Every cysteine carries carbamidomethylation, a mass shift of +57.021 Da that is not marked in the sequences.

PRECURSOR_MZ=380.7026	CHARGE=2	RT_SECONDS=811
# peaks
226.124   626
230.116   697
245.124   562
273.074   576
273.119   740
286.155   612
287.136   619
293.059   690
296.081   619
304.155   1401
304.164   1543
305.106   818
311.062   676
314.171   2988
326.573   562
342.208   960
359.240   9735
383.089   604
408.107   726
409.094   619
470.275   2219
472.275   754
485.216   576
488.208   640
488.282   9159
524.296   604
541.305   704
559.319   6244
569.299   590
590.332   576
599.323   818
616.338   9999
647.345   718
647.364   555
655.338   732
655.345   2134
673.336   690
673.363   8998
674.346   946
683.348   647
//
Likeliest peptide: SGGAELAR, 0.99
Mods: none; Molecular formula: C30H53N11O12; Theoretical neutral mass: 759.3875 Da; Matched intensity: 72%; Bond coverage: 5 of 7; Measured neutral mass: 759.391 Da; Residues the ladder does not order: L6-R8
Interpreted peaks: 245.124 (a4+), 273.119 (b4+), 314.171 (internal AEL), 359.240 (y3+), 470.275 (y4-H2O+), 488.282 (y4+), 541.305 (y5-H2O+), 559.319 (y5+), 616.338 (y6+), 655.345 (y7-H2O+), 673.363 (y7+)

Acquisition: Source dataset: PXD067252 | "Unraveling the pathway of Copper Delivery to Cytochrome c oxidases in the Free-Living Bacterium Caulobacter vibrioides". This one is from Caulobacter vibrioides NA1000. Washed cell pellets lysed by pressure disruption with 0.01% SDS; FASP with DTT/iodoacetamide and overnight trypsin digestion; nanoElute C18 25 cm nano-LC coupled to timsTOF Pro, DDA-PASEF, Mascot search. The sample: strain: NA1000; material: whole cells. Proteins were subjected to digestion with trypsin. Spectra were acquired on timsTOF Pro.